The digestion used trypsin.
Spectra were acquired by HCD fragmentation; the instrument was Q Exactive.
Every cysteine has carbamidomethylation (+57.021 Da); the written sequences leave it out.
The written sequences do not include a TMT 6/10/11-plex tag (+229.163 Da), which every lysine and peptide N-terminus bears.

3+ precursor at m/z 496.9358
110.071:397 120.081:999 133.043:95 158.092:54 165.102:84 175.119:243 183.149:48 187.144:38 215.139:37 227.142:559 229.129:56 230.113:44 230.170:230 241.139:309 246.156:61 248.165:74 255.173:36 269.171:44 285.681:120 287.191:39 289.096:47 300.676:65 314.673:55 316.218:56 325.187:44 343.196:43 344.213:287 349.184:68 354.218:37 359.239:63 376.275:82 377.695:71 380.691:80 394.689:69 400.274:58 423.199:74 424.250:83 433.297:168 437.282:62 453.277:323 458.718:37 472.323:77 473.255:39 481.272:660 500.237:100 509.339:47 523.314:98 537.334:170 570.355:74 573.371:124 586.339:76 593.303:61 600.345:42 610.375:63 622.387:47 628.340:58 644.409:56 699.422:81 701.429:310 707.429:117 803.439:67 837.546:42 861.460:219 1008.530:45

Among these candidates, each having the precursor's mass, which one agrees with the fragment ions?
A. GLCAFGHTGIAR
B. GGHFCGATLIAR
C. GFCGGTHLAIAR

Which one? B, GGHFCGATLIAR. Matching the b and y ions to the spectrum gives 5 for A, 18 for B and 4 for C.

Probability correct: 0.99
Ion assignments: 120.081 [imm F] | 481.272 [b3] | 110.071 [imm H] | 453.277 [a3] | 701.429 [y7] | 241.139 [b3 2+] | 344.213 [b2] | 175.119 [y1] | 230.170 [tag ion] | 861.460 [y8] | 573.371 [y5] | 500.237 [b8-H2O 2+] | 133.043 [imm C(cam)] | 472.323 [y4] | 423.199 [b6 2+] | 394.689 [b5 2+] | 359.239 [y3] | 246.156 [y2] | 628.340 [b4] | 644.409 [y6] | 316.218 [a2] | 229.129 [y2-NH3] | 314.673 [b4 2+] | 158.092 [y1-NH3] | 289.096 [int(CGA)] | 1008.530 [y9] | 230.113 [int(GAT)] | 343.196 [int(GATL)] | 600.345 [a4] | 287.191 [b1] | 187.144 [int(TL-CO)] | 458.718 [b7 2+] | 215.139 [int(TL)]